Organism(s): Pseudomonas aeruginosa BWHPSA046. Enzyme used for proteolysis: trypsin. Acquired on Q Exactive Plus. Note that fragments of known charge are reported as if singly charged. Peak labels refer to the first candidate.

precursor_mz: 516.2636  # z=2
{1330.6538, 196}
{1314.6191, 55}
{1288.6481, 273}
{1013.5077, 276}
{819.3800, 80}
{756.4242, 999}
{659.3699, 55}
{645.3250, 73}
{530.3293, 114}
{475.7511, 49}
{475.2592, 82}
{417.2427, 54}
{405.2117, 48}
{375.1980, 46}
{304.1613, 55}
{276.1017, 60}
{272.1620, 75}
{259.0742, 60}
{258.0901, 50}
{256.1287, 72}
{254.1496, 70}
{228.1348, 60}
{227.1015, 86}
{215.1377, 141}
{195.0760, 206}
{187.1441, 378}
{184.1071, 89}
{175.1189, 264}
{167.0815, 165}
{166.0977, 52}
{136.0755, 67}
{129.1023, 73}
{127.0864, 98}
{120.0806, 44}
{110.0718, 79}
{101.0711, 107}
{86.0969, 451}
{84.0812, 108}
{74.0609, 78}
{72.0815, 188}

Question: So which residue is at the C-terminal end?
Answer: Arginine (R).

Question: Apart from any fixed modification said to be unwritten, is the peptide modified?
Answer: Yes. To be listed: oxidation on M2.

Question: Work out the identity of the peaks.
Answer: 86.0969 -> Imm-L/I; 101.0711 -> a1; 175.1189 -> y1; 227.1015 -> int(PE); 258.0901 -> b2-H2O; 259.0742 -> b2-NH3; 276.1017 -> b2; 304.1613 -> y2; 417.2427 -> y3; 530.3293 -> y4; 659.3699 -> y5; 756.4242 -> y6

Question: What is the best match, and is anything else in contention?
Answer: QM[+15.9949]PELIER 99%